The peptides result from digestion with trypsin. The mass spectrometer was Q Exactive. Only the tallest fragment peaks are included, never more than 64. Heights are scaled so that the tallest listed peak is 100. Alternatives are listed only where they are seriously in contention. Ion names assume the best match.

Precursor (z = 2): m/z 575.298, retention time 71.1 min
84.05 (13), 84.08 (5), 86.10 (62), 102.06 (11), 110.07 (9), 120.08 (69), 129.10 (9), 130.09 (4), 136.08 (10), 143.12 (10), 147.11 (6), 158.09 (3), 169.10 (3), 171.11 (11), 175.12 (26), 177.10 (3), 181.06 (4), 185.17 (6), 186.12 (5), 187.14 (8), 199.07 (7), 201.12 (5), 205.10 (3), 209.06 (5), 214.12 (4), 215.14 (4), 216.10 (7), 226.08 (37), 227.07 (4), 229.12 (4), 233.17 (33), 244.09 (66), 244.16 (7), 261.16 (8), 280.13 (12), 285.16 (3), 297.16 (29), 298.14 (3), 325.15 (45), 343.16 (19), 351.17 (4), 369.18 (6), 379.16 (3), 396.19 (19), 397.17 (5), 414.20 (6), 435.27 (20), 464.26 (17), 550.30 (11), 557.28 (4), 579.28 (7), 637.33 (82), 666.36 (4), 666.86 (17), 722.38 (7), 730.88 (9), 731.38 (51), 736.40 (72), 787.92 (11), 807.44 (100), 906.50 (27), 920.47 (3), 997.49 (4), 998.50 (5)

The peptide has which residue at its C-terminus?
Arginine, i.e. R.

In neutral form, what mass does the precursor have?
The expression (m/z − 1.00728) × 2 evaluates to 1148.581 Da.

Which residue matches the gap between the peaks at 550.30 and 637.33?
The spacing of 87.03 matches serine (S), whose residue mass is 87.03.

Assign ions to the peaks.
y7: 807.44
y5: 637.33
y6: 736.40
Imm-F: 120.08
b2: 244.09
Imm-L/I: 86.10
b3-H2O: 325.15
b2-H2O: 226.08
internal FL-CO: 233.17
y8: 906.50
y1: 175.12
y3: 435.27
b4-H2O: 396.19
b3: 343.16
Imm-E-H2O: 84.05
y4: 550.30
a1: 102.06
internal VA: 171.11
internal VA-CO: 143.12
internal FL: 261.16
a2: 216.10
b4: 414.20
b4-NH3: 397.17
internal NV-CO: 186.12
b2-NH3: 227.07
internal NV: 214.12
y1-NH3: 158.09
internal NVA: 285.16

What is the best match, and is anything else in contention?
ENVAVSDFLR, 0.99

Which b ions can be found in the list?
b2, b3 and b4.

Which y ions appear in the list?
y1, y3, y4, y5, y6, y7 and y8.

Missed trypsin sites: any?
Missed sites: 0.